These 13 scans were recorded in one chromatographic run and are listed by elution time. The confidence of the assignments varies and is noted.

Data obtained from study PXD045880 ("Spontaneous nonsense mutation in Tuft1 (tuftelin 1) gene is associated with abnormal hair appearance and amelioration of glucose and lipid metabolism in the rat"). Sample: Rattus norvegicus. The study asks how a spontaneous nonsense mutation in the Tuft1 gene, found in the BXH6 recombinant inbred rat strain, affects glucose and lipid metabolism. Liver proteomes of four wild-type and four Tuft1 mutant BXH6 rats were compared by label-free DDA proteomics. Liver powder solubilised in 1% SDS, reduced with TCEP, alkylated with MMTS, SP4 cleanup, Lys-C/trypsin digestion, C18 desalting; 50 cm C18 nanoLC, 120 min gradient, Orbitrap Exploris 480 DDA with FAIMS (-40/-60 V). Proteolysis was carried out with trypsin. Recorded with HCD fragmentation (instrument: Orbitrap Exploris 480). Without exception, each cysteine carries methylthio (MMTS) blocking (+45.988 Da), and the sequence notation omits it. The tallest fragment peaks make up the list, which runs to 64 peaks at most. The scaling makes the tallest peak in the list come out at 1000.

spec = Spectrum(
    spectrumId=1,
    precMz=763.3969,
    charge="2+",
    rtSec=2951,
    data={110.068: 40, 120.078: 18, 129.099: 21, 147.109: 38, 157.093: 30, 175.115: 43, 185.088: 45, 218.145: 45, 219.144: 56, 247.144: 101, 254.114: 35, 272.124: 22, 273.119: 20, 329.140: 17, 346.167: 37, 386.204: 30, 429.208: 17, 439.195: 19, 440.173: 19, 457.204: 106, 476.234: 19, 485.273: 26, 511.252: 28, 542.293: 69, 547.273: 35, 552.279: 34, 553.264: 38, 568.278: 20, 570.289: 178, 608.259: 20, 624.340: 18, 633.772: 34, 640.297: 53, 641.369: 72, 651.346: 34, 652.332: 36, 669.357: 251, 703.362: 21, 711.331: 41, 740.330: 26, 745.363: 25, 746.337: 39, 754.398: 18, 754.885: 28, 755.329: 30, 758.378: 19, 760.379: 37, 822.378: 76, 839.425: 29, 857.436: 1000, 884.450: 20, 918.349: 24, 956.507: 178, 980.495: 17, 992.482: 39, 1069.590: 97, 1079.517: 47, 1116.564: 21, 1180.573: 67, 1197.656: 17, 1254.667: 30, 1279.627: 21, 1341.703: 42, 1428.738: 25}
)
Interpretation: VFVTSGLGGM(+15.99)SGAQAK (confidence 0.90)
Error: +12.2 ppm
Cleavages seen: 5 of 15
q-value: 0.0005
Stretches of unproven order: V1-F2, V3-T4, G6-L7, G8-A13, Q14-K16
Fragment assignments: 822.38: y9; 992.48: y11; 1079.52: y12; 1279.63: y14; 247.14: b2; 1180.57: b13; 758.38: y9-CH4SO; 1116.56: y13-CH4SO

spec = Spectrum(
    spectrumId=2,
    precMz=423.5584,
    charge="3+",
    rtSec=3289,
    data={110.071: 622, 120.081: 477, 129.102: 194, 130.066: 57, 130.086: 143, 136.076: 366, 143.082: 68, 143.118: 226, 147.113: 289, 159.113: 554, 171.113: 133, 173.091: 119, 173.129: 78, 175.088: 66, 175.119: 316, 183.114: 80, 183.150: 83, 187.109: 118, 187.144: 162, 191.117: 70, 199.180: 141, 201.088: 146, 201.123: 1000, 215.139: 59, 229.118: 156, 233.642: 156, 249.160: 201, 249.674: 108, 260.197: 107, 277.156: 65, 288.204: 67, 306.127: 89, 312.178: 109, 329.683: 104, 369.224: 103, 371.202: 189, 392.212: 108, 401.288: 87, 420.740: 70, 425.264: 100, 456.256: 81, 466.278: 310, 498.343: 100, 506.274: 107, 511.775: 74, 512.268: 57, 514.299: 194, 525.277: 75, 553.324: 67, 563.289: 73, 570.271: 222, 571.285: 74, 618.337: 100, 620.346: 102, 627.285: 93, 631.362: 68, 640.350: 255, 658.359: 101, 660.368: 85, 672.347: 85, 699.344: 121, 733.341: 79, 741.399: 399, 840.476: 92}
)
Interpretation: DLEAVTSQLHR (confidence 0.99)
Error: +1.0 ppm
Cleavages seen: 9 of 10
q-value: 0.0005
Stretches of unproven order: D1-L2
Fragment assignments: 175.12: y1; 312.18: y2; 425.26: y3; 553.32: y4; 640.35: y5; 741.40: y6; 371.20: y6(2+); 840.48: y7; 420.74: y7(2+); 456.26: y8(2+); 229.12: b2; 511.78: y9-H2O(2+); 512.27: y9-NH3(2+); 201.12: a2; 110.07: immonium H

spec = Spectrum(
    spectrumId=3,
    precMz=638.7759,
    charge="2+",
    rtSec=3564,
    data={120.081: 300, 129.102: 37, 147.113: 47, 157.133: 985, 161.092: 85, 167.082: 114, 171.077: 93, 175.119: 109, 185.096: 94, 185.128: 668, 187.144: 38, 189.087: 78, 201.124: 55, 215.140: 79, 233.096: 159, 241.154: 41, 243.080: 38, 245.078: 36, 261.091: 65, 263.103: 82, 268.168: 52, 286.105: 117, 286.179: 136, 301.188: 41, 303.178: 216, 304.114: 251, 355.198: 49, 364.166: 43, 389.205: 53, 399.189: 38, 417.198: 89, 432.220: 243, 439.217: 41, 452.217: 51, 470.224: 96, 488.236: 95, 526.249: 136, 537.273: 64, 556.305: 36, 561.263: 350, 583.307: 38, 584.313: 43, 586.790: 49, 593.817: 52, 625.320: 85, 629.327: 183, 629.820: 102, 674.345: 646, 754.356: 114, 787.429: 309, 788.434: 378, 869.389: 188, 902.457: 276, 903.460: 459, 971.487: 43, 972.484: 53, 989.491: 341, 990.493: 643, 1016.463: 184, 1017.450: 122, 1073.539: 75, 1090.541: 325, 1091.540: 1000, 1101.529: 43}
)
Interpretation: EMFDEVSYEK (confidence 0.90)
Error: +3.4 ppm
Cleavages seen: 7 of 9
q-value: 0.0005
Stretches of unproven order: E1-M2, Y8-E9
Fragment assignments: 147.11: y1; 439.22: y3; 526.25: y4; 625.32: y5; 754.36: y6; 869.39: y7; 1016.46: y8; 261.09: b2; 129.10: y1-H2O; 243.08: b2-H2O; 233.10: a2; 120.08: immonium F
Probable co-eluting peptide: ALTSDILEEQR/2 at m/z 637.83, with 175.12: y1; 185.13: b2; 303.18: y2; 432.22: y3; 488.24: b5; 561.26: y4; 674.35: y5; 787.43: y6; 902.46: y7; 972.48: b9; 989.49: y8; 1090.54: y9

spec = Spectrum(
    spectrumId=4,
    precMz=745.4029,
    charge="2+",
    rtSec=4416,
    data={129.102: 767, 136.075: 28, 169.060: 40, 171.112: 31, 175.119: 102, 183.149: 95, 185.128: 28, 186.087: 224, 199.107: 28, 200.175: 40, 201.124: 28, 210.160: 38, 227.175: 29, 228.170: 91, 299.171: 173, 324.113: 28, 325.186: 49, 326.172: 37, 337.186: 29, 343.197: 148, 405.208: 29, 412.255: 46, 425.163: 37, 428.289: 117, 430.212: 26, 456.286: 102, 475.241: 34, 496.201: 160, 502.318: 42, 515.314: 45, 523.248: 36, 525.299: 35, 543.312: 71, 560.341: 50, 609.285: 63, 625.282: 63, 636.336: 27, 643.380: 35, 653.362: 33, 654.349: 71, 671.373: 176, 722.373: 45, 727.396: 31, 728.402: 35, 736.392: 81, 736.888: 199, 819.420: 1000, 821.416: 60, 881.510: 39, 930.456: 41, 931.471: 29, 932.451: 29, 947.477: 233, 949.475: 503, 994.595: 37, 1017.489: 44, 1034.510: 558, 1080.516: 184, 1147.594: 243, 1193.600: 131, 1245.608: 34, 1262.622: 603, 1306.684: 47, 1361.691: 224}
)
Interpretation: KVDLSQPLIATCR (confidence 0.99)
Error: +8.0 ppm
Cleavages seen: 12 of 12
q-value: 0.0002
Stretches of unproven order: none
Fragment assignments: 175.12: y1; 324.11: y2; 425.16: y3; 496.20: y4; 609.29: y5; 722.37: y6; 819.42: y7; 947.48: y8; 1034.51: y9; 1147.59: y10; 1262.62: y11; 1361.69: y12; 228.17: b2; 343.20: b3; 456.29: b4; 543.31: b5; 671.37: b6; 881.51: b8; 994.60: b9; 930.46: y8-NH3; 1017.49: y9-NH3; 210.16: b2-H2O; 325.19: b3-H2O; 326.17: b3-NH3; 525.30: b5-H2O; 653.36: b6-H2O; 654.35: b6-NH3; 200.18: a2; 428.29: a4; 643.38: a6; 736.39: precursor-H2O(2+); 736.89: precursor-NH3(2+); 185.13: internal-IA; 201.12: internal-LS; 227.18: internal-LI
Probable co-eluting peptide: GQILMPNIGYGSNK/2 at m/z 746.39, with 186.09: b2; 299.17: b3; 405.21: y4; 412.26: b4; 949.48: y9; 1080.52: y10; 1193.60: y11; 1306.68: y12

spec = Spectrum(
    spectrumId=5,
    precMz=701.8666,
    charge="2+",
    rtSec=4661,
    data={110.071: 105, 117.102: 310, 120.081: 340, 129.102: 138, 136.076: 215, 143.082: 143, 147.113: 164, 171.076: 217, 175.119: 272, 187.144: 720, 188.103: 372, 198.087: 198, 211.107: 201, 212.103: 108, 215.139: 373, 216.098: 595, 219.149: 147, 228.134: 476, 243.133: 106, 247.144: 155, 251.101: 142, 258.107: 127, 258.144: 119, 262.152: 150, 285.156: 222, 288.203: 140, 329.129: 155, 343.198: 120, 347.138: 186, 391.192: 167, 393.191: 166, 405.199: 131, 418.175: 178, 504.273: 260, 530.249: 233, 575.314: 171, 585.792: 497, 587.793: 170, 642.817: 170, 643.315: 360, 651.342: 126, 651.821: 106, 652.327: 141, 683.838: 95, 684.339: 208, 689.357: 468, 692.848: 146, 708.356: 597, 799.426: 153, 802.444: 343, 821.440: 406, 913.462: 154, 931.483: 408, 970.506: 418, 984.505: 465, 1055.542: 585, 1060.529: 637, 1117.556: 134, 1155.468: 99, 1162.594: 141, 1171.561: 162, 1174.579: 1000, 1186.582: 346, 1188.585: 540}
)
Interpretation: TLQEEINALESR (confidence 0.99)
Error: +6.2 ppm
Cleavages seen: 11 of 11
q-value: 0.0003
Stretches of unproven order: none
Fragment assignments: 175.12: y1; 262.15: y2; 391.19: y3; 504.27: y4; 575.31: y5; 689.36: y6; 802.44: y7; 931.48: y8; 1060.53: y9; 1188.59: y10; 651.34: y11(2+); 215.14: b2; 343.20: b3; 913.46: y8-H2O; 1171.56: y10-NH3; 585.79: y10-H2O(2+); 642.82: y11-NH3(2+); 187.14: a2; 692.85: precursor-H2O(2+)

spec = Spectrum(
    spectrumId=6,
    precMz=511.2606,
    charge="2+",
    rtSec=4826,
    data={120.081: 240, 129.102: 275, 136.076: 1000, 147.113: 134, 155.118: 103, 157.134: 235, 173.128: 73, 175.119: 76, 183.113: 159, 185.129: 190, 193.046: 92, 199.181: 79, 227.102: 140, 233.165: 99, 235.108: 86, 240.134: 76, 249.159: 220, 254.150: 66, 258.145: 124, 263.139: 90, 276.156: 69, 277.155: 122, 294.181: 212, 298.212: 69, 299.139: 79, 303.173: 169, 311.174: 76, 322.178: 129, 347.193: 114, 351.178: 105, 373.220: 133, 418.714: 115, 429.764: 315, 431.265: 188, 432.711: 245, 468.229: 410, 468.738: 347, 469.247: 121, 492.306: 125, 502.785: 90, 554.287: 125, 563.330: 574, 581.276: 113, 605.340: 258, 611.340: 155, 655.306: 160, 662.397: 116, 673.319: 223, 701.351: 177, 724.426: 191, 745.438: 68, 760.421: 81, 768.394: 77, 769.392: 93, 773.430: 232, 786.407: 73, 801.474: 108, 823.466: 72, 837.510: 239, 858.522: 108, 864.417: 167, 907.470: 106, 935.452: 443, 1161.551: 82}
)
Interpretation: ACELLAIDK (confidence 0.60); AYLESFYK picked at isotope +1 (confidence 0.10); anything else (confidence 0.30)
Another sequence also explains some of the peaks.
Fragment assignments under the best match: 147.11: y1; 801.47: y7; 129.10: y1-H2O; 193.05: a2
Probable co-eluting peptide: ALLLSTYIK/2 at m/z 511.32, with 185.13: b2; 298.21: b3; 611.34: y5; 724.43: y6; 837.51: y7

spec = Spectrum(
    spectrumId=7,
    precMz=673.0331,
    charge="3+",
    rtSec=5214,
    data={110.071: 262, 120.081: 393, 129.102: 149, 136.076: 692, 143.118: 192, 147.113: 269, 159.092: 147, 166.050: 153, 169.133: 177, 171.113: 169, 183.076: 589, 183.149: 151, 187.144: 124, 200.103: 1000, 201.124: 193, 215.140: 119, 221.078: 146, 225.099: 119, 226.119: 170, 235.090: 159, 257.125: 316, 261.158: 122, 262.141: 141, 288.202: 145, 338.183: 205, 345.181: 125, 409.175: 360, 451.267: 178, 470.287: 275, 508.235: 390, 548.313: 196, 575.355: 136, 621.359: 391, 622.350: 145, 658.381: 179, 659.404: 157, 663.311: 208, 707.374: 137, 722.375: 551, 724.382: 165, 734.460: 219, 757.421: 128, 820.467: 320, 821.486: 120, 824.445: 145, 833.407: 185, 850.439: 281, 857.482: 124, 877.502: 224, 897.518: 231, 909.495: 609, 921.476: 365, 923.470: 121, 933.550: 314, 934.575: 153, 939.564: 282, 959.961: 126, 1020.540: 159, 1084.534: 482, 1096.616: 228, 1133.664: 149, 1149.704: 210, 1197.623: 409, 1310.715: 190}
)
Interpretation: AQGLISHIIYAQTLVM(+15.99)DK (confidence 0.99)
Error: +3.0 ppm
Cleavages seen: 13 of 17
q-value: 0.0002
Stretches of unproven order: A1-Q2, I5-S6, T13-V15
Fragment assignments: 147.11: y1; 262.14: y2; 409.18: y3; 722.38: y6; 850.44: y7; 921.48: y8; 1084.53: y9; 1197.62: y10; 1310.72: y11; 724.38: y12(2+); 824.45: y14(2+); 909.50: y16(2+); 200.10: b2; 257.13: b3; 707.37: b7; 820.47: b8; 933.55: b9; 1096.62: b10; 129.10: y1-H2O; 658.38: y6-CH4SO; 833.41: y7-NH3; 1020.54: y9-CH4SO; 877.50: y16-CH4SO(2+); 183.08: b2-NH3; 143.12: internal-GL-CO; 171.11: internal-GL; 187.14: internal-TL-CO; 201.12: internal-IS; 215.14: internal-TL; 225.10: internal-SH; 338.18: internal-ISH; 451.27: internal-LISH; 110.07: immonium H; 136.08: immonium Y

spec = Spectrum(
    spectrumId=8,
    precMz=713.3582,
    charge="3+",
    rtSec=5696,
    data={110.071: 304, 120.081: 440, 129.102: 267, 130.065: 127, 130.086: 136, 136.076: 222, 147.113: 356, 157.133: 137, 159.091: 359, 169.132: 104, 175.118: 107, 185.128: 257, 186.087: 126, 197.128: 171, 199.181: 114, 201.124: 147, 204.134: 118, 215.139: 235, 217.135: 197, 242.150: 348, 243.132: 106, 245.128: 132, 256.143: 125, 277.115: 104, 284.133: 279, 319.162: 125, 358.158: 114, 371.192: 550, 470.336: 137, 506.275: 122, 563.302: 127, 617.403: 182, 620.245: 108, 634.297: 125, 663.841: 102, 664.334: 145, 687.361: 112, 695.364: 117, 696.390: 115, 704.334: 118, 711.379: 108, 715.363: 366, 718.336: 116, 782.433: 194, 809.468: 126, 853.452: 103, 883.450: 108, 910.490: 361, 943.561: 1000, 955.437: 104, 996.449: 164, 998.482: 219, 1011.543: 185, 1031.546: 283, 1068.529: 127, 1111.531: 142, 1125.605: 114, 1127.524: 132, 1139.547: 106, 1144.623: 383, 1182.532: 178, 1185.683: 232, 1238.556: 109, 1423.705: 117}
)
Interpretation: FPLEDIPADETGAAQWLHK (confidence 0.99)
Error: +2.2 ppm
Cleavages seen: 10 of 18
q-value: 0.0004
Stretches of unproven order: L3-I6, P7-A8, A14-H18
Fragment assignments: 147.11: y1; 782.43: y6; 853.45: y7; 910.49: y8; 1011.54: y9; 506.28: y9(2+); 1423.71: y13; 664.33: y18(3+); 245.13: b2; 715.36: b6; 883.45: b8; 998.48: b9; 1127.52: b10; 129.10: y1-H2O; 130.09: y1-NH3; 1238.56: y11-NH3; 217.14: a2; 358.16: internal-LED; 110.07: immonium H; 120.08: immonium F; 159.09: immonium W

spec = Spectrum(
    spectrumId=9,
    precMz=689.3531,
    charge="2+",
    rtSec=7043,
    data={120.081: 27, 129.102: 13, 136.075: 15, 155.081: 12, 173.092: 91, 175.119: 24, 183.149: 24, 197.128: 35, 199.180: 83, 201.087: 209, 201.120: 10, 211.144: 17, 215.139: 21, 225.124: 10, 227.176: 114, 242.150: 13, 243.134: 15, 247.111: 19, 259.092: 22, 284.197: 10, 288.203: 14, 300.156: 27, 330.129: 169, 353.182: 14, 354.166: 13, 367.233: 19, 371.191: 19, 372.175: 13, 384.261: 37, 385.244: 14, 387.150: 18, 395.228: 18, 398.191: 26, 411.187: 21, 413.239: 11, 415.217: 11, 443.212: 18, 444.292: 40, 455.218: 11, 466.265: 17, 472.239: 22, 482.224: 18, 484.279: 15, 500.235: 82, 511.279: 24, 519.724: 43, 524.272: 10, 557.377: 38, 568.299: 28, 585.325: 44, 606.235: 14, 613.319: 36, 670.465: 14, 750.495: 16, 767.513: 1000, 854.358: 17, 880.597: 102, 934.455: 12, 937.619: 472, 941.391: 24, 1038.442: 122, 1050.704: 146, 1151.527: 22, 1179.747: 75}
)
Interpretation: LLLPSTFFCYK (confidence 0.90)
Error: +3.2 ppm
Cleavages seen: 5 of 10
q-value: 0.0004
Stretches of unproven order: T6-F7, F8-K11
Fragment assignments: 606.24: y4; 854.36: y6; 941.39: y7; 1038.44: y8; 519.72: y8(2+); 1151.53: y9; 227.18: b2; 129.10: y1-H2O; 199.18: a2; 120.08: immonium F; 136.08: immonium Y

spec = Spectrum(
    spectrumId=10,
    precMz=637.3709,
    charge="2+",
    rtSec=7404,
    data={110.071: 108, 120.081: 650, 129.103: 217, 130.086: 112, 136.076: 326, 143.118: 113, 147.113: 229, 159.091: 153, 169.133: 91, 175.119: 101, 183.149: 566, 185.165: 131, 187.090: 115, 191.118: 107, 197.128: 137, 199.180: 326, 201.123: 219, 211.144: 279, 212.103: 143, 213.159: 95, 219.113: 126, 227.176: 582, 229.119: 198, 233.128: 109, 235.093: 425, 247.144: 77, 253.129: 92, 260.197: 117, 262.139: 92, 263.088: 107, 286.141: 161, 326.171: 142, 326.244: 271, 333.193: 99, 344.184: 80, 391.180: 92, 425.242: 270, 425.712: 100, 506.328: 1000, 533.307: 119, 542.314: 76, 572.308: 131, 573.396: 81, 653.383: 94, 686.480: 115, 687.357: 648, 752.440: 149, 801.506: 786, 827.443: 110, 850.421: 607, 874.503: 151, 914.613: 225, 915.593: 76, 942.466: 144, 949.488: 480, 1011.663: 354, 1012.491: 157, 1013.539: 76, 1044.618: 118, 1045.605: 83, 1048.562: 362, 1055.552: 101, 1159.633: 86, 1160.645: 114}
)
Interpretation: LCPIDITLVLK (confidence 0.99)
Error: +6.8 ppm
Cleavages seen: 7 of 10
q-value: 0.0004
Stretches of unproven order: P3-I4, T7-V9
Fragment assignments: 147.11: y1; 260.20: y2; 573.40: y5; 686.48: y6; 801.51: y7; 506.33: y9(2+); 1160.65: y10; 263.09: b2; 129.10: y1-H2O; 130.09: y1-NH3; 572.31: y10-NH3(2+); 235.09: a2; 326.17: internal-PID; 326.24: internal-LVL; 653.38: internal-PIDITL

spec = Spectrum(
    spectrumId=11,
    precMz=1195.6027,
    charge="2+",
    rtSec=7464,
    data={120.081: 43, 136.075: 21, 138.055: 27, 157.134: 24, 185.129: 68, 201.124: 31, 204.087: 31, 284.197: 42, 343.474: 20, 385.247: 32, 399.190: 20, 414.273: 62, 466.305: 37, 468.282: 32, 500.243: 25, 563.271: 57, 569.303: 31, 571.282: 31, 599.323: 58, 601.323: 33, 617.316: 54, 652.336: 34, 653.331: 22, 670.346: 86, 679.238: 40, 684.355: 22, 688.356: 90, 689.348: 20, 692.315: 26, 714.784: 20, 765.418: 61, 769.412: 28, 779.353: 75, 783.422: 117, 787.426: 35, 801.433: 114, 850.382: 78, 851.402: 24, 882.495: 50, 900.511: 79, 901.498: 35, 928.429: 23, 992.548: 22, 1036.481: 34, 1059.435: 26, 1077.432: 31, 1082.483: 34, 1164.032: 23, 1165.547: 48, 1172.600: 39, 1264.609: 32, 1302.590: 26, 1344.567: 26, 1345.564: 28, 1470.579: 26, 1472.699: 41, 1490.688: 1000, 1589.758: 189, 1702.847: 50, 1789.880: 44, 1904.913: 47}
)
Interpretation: AIVTTDSLVPEVESVASECPGLK (confidence 0.99)
Error: +6.3 ppm
Cleavages seen: 15 of 22
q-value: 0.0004
Stretches of unproven order: A1-I2, P10-E11, V12-E13, S14-V15, P20-K23
Fragment assignments: 414.27: y4; 563.27: y5; 692.32: y6; 779.35: y7; 850.38: y8; 1036.48: y10; 1264.61: y12; 1490.69: y14; 1589.76: y15; 1702.85: y16; 1789.88: y17; 1904.91: y18; 185.13: b2; 284.20: b3; 385.25: b4; 601.32: b6; 688.36: b7; 801.43: b8; 900.51: b9; 1472.70: y14-H2O; 468.28: b5-H2O; 670.35: b7-H2O; 783.42: b8-H2O; 882.50: b9-H2O; 157.13: a2; 201.12: internal-VT

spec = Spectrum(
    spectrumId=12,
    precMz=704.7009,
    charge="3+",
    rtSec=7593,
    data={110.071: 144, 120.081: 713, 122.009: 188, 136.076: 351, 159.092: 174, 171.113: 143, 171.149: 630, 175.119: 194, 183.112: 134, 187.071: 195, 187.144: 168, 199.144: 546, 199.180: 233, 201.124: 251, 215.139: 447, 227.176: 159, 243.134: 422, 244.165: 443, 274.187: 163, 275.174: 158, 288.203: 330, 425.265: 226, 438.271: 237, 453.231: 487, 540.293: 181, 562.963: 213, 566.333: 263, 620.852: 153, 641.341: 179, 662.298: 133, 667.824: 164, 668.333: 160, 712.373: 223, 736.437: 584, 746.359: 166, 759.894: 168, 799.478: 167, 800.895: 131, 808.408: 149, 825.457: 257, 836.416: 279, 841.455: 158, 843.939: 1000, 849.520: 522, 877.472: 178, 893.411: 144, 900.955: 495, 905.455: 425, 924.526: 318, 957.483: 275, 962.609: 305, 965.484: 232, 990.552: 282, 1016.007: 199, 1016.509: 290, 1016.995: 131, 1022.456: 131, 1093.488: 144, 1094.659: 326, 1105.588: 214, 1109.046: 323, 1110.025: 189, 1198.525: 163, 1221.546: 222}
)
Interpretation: VVIEACDELGIVLAHTDLR (confidence 0.99)
Error: +2.5 ppm
Cleavages seen: 9 of 18
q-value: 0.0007
Stretches of unproven order: I3-E4, C6-I11, H15-D17
Fragment assignments: 175.12: y1; 288.20: y2; 641.34: y5; 712.37: y6; 825.46: y7; 924.53: y8; 800.90: y14(2+); 836.42: y15(2+); 957.48: y17(2+); 199.14: b2; 171.15: a2; 110.07: immonium H
Probable co-eluting peptide: YGITWGVLGAAEFCLHTAR/3 at m/z 704.35, with 893.41: y7; 1022.46: y8; 1093.49: y9; 1221.55: y11

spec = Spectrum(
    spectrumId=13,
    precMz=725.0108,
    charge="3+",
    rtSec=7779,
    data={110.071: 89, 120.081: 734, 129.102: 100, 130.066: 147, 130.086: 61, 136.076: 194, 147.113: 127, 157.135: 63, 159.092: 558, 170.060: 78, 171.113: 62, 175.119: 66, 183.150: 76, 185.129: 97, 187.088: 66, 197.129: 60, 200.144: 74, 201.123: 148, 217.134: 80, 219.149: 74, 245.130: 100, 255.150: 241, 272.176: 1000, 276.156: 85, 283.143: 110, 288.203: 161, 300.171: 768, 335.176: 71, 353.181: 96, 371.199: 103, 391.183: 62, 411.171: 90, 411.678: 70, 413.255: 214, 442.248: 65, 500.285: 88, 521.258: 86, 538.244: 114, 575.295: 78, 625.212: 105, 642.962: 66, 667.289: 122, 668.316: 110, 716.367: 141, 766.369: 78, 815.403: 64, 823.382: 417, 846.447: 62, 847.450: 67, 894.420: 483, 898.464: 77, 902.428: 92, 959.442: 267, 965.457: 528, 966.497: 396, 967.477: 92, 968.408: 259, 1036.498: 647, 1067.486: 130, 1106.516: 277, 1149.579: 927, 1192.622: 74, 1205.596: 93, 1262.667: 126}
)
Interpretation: ADHGDEVPFVFGSFFWGMK (confidence 0.90)
Error: +15.2 ppm
Cleavages seen: 11 of 18
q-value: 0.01
Stretches of unproven order: A1-E6, V7-P8, G17-M18
Fragment assignments: 147.11: y1; 335.18: y3; 521.26: y4; 668.32: y5; 815.40: y6; 902.43: y7; 959.44: y8; 1106.52: y9; 1205.60: y10; 625.21: b6; 411.17: b8(2+); 968.41: b9; 1067.49: b10; 129.10: y1-H2O; 130.09: y1-NH3; 766.37: y13-NH3(2+); 538.24: internal-FFWG; 110.07: immonium H; 120.08: immonium F; 159.09: immonium W
Probable co-eluting peptide: WLLAAAGVEFDEK/2 at m/z 724.88, with 276.16: y2; 300.17: b2; 391.18: y3; 413.26: b3; 823.38: y7; 894.42: y8; 965.46: y9; 1036.50: y10; 1149.58: y11; 1262.67: y12